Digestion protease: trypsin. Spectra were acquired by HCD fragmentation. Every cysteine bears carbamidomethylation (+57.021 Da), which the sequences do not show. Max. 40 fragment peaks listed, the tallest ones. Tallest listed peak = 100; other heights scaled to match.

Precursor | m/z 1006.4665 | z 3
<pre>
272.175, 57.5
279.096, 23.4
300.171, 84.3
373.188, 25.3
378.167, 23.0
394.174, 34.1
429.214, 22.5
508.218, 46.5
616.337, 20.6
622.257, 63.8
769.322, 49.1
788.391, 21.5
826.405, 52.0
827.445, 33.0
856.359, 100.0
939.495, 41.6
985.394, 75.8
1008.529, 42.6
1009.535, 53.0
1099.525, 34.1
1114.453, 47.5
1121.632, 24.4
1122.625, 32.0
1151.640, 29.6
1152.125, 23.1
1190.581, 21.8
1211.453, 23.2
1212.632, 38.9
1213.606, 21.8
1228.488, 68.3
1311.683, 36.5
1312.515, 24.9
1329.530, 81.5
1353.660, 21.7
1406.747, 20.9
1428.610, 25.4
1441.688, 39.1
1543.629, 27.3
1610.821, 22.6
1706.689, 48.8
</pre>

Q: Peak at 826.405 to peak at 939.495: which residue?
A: The distance between the peaks is 113.090, which fits the residue mass of leucine or isoleucine (L/I), 113.084.

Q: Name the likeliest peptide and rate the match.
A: LWESPNVLCLVYDVTNEESFNNCSK, very strong

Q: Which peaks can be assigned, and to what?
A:
a2: 272.175
internal YD: 279.096
b2: 300.171
internal VLC: 373.188
internal VYD: 378.167
y3: 394.174
b3: 429.214
y4: 508.218
y5: 622.257
y6: 769.322
b7: 826.405
y7: 856.359
b8: 939.495
y8: 985.394
b9: 1099.525
y9: 1114.453
y10-NH3: 1211.453
y10: 1228.488
b11: 1311.683
y11-NH3: 1312.515
y11: 1329.530
y12: 1428.610
y13: 1543.629
y14: 1706.689

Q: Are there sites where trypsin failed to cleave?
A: There are none.

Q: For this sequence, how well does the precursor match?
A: The m/z should be 1006.4600 in theory, so the error is +6.4 ppm.

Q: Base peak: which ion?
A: m/z: 856.359 | Ion: y7 | Description: the last 7 residues (SFNNCSK), charge 1+

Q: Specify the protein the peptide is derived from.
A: Intraflagellar transport protein 27 homolog (IFT27, Q9BW83), residues 78 to 102.